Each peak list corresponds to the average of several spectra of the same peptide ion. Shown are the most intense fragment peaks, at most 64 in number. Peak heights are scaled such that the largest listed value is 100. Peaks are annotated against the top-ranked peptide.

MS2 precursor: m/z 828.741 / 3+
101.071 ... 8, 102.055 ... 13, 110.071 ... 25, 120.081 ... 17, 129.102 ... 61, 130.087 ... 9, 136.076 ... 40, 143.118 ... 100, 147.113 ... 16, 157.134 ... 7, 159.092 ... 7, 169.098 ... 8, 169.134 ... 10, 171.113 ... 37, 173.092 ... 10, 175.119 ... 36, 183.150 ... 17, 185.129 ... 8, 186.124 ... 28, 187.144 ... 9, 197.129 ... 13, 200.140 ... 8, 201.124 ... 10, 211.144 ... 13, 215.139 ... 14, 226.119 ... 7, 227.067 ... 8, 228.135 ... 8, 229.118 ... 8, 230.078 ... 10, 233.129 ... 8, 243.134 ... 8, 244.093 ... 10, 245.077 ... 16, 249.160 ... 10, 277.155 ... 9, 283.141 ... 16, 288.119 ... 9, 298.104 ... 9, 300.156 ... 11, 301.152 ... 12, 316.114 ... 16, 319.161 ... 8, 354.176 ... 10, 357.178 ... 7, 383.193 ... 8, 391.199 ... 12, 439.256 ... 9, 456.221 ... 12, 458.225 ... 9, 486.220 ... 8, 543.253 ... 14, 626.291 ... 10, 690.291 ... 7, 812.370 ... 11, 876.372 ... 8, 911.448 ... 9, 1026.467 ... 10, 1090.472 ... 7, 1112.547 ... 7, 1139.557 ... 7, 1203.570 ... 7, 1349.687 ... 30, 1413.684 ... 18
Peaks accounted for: 147.113 [y1], 319.161 [y3], 456.221 [y4], 543.253 [y5], 690.291 [y6], 876.372 [y7], 1090.472 [y9], 1413.684 [y12], 171.113 [b2], 300.156 [b3], 486.220 [b5], 129.102 [y1-H2O], 130.087 [y1-NH3], 301.152 [y3-H2O], 626.291 [y6-CH4SO], 812.370 [y7-CH4SO], 911.448 [y8-CH4SO], 1026.467 [y9-CH4SO], 1139.557 [y10-CH4SO], 1349.687 [y12-CH4SO], 143.118 [a2], 458.225 [a5], 244.093 [int. ADG], 288.119 [int. TAD], 298.104 [int. EDA-H2O], 316.114 [int. EDA], 439.256 [int. PLLD], 102.055 [Imm-E], 110.071 [Imm-H], 159.092 [Imm-W]
First choice: GIEDALTADGKPLLDVWM(+15.99)SHGDK - firm, 99%
Modified residues: oxidation on M18; Theoretical neutral mass: 2483.2002 Da; Explained intensity: 55%; Bond coverage: 11 of 22; Residues the ladder does not order: G1-I2, D4-A5, L6-K11, P12-L14, D15-V16, G21-D22

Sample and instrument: The biological material was derived from Escherichia coli. For these spectra the fragmentation method was HCD.